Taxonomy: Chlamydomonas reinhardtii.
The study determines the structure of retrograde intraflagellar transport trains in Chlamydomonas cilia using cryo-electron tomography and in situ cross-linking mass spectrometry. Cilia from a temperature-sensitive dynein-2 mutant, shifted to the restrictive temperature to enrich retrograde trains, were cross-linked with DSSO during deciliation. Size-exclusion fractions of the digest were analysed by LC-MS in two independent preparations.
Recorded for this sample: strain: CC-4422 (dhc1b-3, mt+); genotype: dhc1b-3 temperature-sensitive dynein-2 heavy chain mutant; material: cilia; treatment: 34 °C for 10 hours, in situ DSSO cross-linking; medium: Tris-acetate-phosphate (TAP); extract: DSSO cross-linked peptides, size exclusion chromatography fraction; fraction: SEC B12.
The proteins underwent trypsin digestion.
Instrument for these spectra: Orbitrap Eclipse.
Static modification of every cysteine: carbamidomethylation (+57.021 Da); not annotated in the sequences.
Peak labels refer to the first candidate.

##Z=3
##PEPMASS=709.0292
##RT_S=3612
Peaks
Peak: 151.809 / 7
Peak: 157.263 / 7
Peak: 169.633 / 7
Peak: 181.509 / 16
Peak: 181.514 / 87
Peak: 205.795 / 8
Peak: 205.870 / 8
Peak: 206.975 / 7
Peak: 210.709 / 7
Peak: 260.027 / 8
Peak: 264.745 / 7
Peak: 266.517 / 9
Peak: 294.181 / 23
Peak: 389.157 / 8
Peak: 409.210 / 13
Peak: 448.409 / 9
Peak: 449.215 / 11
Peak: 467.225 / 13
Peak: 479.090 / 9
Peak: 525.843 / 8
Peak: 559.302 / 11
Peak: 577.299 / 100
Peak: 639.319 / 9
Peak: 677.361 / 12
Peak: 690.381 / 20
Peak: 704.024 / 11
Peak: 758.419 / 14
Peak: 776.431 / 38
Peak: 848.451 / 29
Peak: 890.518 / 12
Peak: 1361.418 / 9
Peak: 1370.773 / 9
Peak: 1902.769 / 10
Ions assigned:
294.181 y2
409.210 y3
577.299 y5
690.381 y6
848.451 y8
467.225 b4
677.361 b6
776.431 b7
559.302 b10(2+)
639.319 b11(2+)
449.215 b4-H2O
758.419 b7-H2O
Assignment: EHSLPLVINNCSAIPADFK
Confidence: 0.99
Mods: only the fixed ones | Theoretical neutral mass: 2124.0674 Da | Matched intensity: 53% | Bond coverage: 9 of 18 | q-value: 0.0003 | Neutral mass: 2124.066 Da | Order taken from the database: E1-L4, P5-L6, I8-N10, S12-A13, P15-A16, F18-K19